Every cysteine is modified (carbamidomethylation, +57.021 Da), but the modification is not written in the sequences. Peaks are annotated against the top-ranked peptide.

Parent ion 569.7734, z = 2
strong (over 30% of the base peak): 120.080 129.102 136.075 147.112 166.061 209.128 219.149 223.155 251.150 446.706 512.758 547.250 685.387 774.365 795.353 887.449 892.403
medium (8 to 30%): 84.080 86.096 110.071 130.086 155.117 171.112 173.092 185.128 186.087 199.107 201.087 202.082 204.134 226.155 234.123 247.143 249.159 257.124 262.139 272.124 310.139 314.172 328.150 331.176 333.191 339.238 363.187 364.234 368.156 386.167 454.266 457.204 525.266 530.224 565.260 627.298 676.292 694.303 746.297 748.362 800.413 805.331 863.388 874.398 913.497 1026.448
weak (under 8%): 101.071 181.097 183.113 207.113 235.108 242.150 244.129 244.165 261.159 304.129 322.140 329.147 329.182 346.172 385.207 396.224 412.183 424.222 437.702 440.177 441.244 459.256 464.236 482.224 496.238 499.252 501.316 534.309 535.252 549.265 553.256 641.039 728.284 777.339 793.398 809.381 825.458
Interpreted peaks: y(1) +K (147.112), y(2) +D (262.139), y(3) +T (363.187), y(4) +W[Oxidation] (565.260), y(5) +E (694.303), y(6) +T (795.353), y(7) +P (892.403), y(7)^2 (446.706), y(8)^2 +V (496.238), b(2) +FV (247.143), y(1)-18 (129.102), y(1)-17 (130.086), y(2)-18 (244.129), y(4)-18 (547.250), y(5)-18 (676.292), y(6)-18 (777.339), y(7)-18 (874.398), y(7)-18^2 (437.702), a(2) (219.149), internal PTE-18 (310.139), internal PTE (328.150), internal PTEW[Oxidation] (530.224), internal PTEW[Oxidation]TD (746.297), K-17 immonium (84.080), F immonium (120.080)
Peptide: FVPTEW[Oxidation]TDK
Chance of being right: 75%
Measured neutral mass: 1137.532 Da

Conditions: The sample under study is from Prevotella intermedia ATCC 25611 = DSM 20706. Cells lysed and fractionated; SDS-PAGE into 12 gel segments, in-gel trypsin digestion; Dionex UHPLC with Orbitrap Fusion Lumos, FAIMS, HCD/CID/ETD/EThcD. Conditions of this sample: strain: ATCC 25611. The protease here was trypsin. MS/MS acquired on Orbitrap Fusion Lumos.